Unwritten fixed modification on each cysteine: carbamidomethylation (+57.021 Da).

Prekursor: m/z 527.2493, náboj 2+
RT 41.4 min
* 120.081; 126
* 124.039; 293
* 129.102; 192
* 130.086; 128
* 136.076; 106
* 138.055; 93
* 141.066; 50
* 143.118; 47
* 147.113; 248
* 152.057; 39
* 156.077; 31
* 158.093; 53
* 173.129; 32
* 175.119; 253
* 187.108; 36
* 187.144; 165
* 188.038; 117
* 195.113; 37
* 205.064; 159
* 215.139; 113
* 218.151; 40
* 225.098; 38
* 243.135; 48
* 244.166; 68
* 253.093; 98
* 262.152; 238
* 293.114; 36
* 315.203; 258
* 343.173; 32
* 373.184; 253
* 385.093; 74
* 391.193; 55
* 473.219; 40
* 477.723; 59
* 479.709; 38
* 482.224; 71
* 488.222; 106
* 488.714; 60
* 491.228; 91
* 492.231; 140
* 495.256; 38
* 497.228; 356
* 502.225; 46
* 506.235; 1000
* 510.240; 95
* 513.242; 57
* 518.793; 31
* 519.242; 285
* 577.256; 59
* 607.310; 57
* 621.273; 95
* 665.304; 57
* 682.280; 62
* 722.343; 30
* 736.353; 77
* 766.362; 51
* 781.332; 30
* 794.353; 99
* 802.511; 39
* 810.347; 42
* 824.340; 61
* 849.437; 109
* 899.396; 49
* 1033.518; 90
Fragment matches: 147.113: y1 +K, 218.151: y2 +A, 315.203: y3 +P, 607.310: y5 +YE, 736.353: y6 +E, 849.437: y7 +L, 205.064: b2 +GM[+15.9949], 129.102: y1-H2O, 130.086: y1-NH3, 141.066: b2-CH4SO, 136.076: Imm-Y
First choice: GM[+15.9949]LEYEPAK
Confidence: 99%
Could also be: n/a
Elemental formula: C46H72N10O16S
Precursor error: -0.8 ppm
Explained intensity: 20%
Bonds covered: 6 of 8
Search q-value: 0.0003
Source protein: Serine/threonine-protein kinase STK11 (STK11, Q15831)
Protein positions: 288-296
Organism: Homo sapiens

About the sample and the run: The analysed material came from Homo sapiens. Sample details: strain: MOLM-14; material: cells; genotype: NRAS G12C; extract: multiplexed kinase inhibitor bead enrichment. Digestion protease: trypsin. Mass spectrometer Q Exactive HF, fragmentation HCD.